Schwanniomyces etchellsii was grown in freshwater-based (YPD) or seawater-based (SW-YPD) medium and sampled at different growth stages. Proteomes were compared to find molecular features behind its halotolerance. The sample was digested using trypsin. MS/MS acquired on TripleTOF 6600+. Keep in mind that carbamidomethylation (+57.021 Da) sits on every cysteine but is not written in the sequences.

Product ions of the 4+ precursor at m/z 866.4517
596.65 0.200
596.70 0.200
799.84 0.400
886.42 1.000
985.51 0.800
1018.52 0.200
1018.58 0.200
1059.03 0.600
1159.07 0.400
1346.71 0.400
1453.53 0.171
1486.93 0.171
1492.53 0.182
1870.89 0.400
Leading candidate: LRELLETYQSIFVVGVDNVSSQQM(+15.99)HEIRR
Probability correct: 0.60
Other contenders: none found
Precursor neutral mass: 3461.778 Da
Peak annotations: y15^2 886.42; y18^2 1059.03; y20^2 1159.07; b11 1346.71; y16 1870.89